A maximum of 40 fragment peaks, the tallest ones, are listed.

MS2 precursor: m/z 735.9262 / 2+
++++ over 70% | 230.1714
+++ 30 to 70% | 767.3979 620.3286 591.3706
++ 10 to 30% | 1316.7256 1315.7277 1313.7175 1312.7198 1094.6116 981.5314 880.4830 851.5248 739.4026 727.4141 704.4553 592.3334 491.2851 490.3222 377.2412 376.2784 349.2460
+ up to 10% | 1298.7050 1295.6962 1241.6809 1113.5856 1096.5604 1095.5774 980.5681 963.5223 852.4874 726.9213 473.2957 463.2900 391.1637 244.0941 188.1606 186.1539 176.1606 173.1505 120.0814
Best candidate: [TMT6plex]-FNEFITNK[TMT6plex]
Confidence: confident
Competing matches: none
Formula: C63[13C]8H109N13[15N]2O18 | Monoisotopic mass: 1469.8284 Da | Precursor mass error: +6.4 ppm | Explained intensity: 80% | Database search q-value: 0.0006 | Protein match: 6,7-dimethyl-8-ribityllumazine synthase (ribH, B8FXB6) | Protein positions: 22-29 | Residues the ladder does not order: none
Explained peaks:
120.0814 imm(F)
230.1714 intact tag
244.0941 internal NE
349.2460 a1
376.2784 y1
377.2412 b1
391.1637 internal NEF
463.2900 a2
473.2957 y2-NH3
490.3222 y2
491.2851 b2
591.3706 y3
592.3334 a3
620.3286 b3
704.4553 y4
726.9213 p-H2O^2+
727.4141 p-NH3^2+
739.4026 a4
767.3979 b4
851.5248 y5
852.4874 a5
880.4830 b5
963.5223 b6-H2O
980.5681 y6
981.5314 b6
1094.6116 y7
1095.5774 b7

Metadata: organism=Desulfitobacterium hafniense DCB-2. The sample: strain: DCB-2; material: cells; extract: OFF-Gel peptide fraction; fraction: 06. Digestion of the proteins employed trypsin. Note that the data were acquired on Orbitrap Fusion Lumos with HCD fragmentation.